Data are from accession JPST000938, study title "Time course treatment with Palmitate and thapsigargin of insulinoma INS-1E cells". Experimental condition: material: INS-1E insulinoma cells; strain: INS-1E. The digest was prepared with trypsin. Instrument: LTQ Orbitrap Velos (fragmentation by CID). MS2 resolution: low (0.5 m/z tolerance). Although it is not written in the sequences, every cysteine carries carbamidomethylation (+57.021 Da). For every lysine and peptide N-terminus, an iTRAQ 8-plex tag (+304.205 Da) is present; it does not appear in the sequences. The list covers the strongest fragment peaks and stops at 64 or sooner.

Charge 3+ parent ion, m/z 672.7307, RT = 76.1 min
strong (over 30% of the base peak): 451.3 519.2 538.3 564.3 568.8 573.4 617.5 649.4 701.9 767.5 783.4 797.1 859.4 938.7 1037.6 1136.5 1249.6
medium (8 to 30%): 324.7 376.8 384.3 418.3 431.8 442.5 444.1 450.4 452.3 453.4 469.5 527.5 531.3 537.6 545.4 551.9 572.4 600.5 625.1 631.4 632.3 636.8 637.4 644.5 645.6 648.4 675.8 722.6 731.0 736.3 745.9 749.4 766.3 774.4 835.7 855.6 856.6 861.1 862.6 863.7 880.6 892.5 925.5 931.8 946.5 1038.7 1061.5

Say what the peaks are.
538.3 = y2 | 451.3 = y1 | 1037.6 = b6 | 1136.5 = b7 | 767.5 = y4 | 783.4 = b11^2 | 519.2 = b6^2 | 568.8 = b7^2 | 938.7 = b5 | 1249.6 = b8 | 531.3 = b2 | 749.4 = y4-H2O | 675.8 = b9^2 | 384.3 = y4^2 | 1038.7 = b6 isotope | 731.0 = b10-H2O^2 | 418.3 = b1 | 880.6 = y5 | 862.6 = y5-H2O | 452.3 = y1 isotope | 648.4 = y3-H2O

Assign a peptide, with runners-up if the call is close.
ILDYEVVLTQSK
Certainty: confident, 99%

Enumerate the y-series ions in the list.
y1, y2, y4 and y5.

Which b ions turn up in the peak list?
b1, b2, b5, b6, b7, b8, b9 and b11.